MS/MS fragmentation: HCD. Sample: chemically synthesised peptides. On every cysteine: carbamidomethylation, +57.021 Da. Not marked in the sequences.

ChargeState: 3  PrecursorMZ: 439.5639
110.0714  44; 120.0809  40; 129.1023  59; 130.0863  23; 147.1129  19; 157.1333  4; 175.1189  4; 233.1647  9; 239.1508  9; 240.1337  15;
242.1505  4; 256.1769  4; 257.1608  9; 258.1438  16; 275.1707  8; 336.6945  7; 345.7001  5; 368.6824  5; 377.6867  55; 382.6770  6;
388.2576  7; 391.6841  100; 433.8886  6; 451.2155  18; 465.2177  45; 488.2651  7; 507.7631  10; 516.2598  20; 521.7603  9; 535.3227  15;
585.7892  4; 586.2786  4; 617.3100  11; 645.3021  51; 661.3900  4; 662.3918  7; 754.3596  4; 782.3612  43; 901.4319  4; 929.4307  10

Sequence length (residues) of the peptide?
Its length is 10 residues.

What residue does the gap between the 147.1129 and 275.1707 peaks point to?
The gap comes to 128.0578. The residue that fits is glutamine (Q), residue mass 128.0586.

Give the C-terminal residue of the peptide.
Lysine (K).

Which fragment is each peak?
  147.1129 y1
  275.1707 y2
  388.2576 y3
  535.3227 y4
  336.6945 y5^2
  256.1769 b2
  516.2598 b4
  645.3021 b5
  782.3612 b6
  391.6841 b6^2
  929.4307 b7
  465.2177 b7^2
  521.7603 b8^2
  585.7892 b9^2
  129.1023 y1-H2O
  130.0863 y1-NH3
  257.1608 y2-H2O
  258.1438 y2-NH3
  239.1508 b2-NH3
  120.0809 b2-NH3^2
  382.6770 b6-H2O^2
  488.2651 a4
  617.3100 a5
  901.4319 a7
  433.8886 precursor-NH3^3
  242.1505 IQ internal
  110.0714 Imm-H

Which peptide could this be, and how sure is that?
1. VRMEEHFIQK: confident

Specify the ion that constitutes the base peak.
Peak m/z 391.6841 -> b6^2: the first 6 residues (VRMEEH), charge 2+.